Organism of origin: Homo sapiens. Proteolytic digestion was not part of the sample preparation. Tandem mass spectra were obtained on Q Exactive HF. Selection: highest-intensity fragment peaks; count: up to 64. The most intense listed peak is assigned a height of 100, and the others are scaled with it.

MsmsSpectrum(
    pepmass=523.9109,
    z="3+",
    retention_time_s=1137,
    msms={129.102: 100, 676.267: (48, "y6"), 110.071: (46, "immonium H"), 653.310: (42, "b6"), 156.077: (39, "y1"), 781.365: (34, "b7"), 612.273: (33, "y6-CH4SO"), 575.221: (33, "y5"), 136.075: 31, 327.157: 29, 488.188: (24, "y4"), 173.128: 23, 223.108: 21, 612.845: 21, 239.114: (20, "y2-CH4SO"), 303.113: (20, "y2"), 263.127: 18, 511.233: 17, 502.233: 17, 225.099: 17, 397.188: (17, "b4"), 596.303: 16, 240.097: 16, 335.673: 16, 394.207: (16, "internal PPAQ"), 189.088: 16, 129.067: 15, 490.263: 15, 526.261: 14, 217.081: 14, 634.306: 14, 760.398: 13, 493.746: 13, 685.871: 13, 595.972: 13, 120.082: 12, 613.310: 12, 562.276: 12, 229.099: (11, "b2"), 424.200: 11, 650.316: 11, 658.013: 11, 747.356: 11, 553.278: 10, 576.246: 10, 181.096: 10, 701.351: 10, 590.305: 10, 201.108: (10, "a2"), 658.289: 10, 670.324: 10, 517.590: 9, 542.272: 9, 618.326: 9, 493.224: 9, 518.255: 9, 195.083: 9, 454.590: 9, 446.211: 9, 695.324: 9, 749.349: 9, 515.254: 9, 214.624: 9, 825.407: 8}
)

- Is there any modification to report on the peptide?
  Yes. What should be reported: oxidation on M13.

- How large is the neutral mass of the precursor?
  (m/z − 1.00728) × 3 = 1568.711 Da.

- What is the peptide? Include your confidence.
  MPPAQQQITSGQM[Oxidation]H
Certainty: near certain, 99%
Other possibilities: none close

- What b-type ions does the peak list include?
  b2, b4, b6 and b7.

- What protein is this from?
  Talin-1 (TLN1, Q9Y490), residues 468 to 481.